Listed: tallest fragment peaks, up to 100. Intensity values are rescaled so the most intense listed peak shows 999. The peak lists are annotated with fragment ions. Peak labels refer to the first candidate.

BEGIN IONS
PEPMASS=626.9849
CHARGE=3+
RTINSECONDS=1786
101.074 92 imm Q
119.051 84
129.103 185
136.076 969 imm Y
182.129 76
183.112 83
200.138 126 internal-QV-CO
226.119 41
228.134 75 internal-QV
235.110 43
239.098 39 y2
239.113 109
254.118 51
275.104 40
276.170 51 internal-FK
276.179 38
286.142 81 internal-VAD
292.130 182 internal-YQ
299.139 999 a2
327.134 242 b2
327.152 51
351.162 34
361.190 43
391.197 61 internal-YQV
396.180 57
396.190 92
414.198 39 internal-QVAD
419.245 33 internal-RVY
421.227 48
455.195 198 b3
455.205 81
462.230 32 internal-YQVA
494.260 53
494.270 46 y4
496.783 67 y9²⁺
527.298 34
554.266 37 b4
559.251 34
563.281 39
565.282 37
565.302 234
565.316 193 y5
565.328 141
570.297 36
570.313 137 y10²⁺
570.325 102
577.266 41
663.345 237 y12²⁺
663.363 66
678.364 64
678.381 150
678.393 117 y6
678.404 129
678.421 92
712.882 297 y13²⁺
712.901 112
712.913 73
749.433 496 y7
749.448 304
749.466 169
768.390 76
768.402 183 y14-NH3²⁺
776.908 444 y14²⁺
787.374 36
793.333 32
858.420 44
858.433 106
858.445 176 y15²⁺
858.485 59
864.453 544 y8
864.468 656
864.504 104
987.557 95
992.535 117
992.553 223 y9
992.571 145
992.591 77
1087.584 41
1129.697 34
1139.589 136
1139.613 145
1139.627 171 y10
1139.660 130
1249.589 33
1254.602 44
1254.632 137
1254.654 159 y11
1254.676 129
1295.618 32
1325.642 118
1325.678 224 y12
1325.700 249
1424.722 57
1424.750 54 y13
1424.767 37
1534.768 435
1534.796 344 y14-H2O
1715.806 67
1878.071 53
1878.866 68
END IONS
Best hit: YYQVADFKDALARVYG
Probability correct: 99%
Other possibilities: -
PTMs: none; Share of listed intensity explained: 53%; Backbone bonds with an ion: 13 of 15; Organism: Homo sapiens; Order taken from the database: R13-V14, Y15-G16

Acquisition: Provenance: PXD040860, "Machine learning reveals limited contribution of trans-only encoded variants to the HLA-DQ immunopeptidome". The sample material stems from Homo sapiens. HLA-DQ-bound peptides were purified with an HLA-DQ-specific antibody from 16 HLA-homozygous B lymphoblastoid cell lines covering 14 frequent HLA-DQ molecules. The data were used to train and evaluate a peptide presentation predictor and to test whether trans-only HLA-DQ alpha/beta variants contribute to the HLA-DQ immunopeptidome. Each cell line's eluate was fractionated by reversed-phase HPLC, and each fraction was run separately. The sample: run type: fraction series; strain: IHW09004; material: HLA-homozygous B lymphoblastoid cells; medium: RPMI with 15% fetal bovine serum and sodium pyruvate; extract: HLA-DQ-bound peptides (SPVL3 antibody affinity eluate); fraction: RP-HPLC fraction 24. Take into account that no protease digestion was applied to these peptides. Note that the instrument was TripleTOF 5600.